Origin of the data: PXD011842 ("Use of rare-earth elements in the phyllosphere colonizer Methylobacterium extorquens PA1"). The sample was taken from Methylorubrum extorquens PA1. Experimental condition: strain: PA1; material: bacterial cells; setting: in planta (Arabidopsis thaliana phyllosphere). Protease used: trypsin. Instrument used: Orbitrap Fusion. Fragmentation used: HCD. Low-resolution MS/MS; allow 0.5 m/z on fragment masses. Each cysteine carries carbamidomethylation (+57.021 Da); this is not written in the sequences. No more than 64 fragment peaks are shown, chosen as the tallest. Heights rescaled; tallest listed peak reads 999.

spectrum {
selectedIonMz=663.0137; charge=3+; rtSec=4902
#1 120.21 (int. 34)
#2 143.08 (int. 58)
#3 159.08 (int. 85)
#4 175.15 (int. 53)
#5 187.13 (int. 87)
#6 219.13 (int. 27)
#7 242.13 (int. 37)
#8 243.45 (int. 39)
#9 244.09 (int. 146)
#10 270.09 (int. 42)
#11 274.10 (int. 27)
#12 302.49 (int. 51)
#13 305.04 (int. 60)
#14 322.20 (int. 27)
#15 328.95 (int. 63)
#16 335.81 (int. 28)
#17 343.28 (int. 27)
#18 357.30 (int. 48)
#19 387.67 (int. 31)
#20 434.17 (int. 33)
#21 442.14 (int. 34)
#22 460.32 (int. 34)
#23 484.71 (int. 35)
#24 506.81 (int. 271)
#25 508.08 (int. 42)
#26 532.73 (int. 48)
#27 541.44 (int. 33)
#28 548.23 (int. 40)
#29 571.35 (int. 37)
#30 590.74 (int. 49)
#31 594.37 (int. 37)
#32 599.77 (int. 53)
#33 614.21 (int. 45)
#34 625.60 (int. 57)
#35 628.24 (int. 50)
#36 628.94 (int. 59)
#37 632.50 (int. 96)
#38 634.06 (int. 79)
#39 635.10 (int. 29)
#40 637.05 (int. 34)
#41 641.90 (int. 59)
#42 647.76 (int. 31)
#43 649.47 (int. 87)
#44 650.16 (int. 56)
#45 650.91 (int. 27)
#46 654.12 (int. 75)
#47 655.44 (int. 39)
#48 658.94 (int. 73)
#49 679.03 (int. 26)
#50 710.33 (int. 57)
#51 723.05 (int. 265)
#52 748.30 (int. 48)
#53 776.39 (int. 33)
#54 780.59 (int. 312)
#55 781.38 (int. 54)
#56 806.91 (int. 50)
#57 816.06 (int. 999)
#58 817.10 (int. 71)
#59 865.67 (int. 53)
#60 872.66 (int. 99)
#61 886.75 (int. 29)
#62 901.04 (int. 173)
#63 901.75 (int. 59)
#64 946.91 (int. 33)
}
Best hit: DAGLADFVADERAPLASLR
Confidence in the match: almost certain, 99%
Close rivals: none in contention
Formula: C86H139N25O29; Monoisotopic mass: 1986.0171 Da; Precursor mass error: +1.1 ppm; Matched intensity: 53%; Bond coverage: 8 of 18; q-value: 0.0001; Protein: Anthranilate synthase component 1 (trpE, A0AAX3WET3); Protein positions: 85-103; Organism: Methylorubrum extorquens; Order not shown by the fragments: D1-A2, V8-D10, E11-L18
Explained peaks: {"175.15": "y1 +R", "506.81": "y9++", "649.47": "y12++ +VAD", "723.05": "y13++ +F", "780.59": "y14++ +D", "816.06": "y15++ +A", "872.66": "y16++ +L", "901.04": "y17++ +G", "187.13": "b2 +DA", "244.09": "b3 +G", "159.08": "a2", "120.21": "immonium F"}